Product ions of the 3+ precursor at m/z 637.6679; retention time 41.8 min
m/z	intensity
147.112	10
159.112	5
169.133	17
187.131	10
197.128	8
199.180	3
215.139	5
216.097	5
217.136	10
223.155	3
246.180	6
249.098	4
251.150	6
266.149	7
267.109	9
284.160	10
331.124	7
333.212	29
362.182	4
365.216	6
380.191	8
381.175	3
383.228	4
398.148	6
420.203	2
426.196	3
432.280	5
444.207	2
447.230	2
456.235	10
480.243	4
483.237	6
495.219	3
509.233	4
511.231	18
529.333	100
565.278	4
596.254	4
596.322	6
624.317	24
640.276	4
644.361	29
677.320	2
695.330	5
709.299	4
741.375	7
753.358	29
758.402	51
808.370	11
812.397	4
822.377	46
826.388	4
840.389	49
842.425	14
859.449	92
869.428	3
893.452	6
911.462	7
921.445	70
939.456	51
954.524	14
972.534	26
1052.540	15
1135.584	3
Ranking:
1) LMEHLESVLTNDPVSVK | very high
Matched intensity: 90% | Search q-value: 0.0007 | Measured neutral mass: 1909.982 Da | Order not shown by the fragments: L1-H4
Fragment matches: 529.33 (y5); 859.45 (y8); 921.45 (b8-H2O); 758.40 (y7); 939.46 (b8); 840.39 (b7); 822.38 (b7-H2O); 753.36 (b6); 644.36 (y6); 333.21 (y3); 972.53 (y9); 624.32 (b5); 511.23 (b4); 169.13 (PV-CO internal); 1052.54 (b9); 842.43 (y8-NH3); 954.52 (y9-H2O); 217.14 (a2); 284.16 (PVS internal); 147.11 (y1); 267.11 (EH internal); 380.19 (EHL internal); 197.13 (PV internal); 331.12 (TND internal); 266.15 (PVS-H2O internal); 911.46 (a8); 741.38 (y7-NH3); 596.32 (a5); 246.18 (y2); 483.24 (a4); 251.15 (HL internal); 398.15 (MEH internal); 215.14 (LT internal); 432.28 (y4); 216.10 (TN internal); 509.23 (EHLE internal); 249.10 (EH-H2O internal); 812.40 (a7); 383.23 (PVSV internal); 362.18 (EHL-H2O internal); 426.20 (NDPV internal); 223.16 (HL-CO internal); 1135.58 (b10-H2O); 444.21 (LTND internal)

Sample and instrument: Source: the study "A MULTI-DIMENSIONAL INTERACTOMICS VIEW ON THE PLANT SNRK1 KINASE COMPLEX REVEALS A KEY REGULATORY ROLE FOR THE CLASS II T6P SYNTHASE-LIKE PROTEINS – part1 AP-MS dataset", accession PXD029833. The analysed material came from Arabidopsis thaliana. Digestion of the proteins employed trypsin.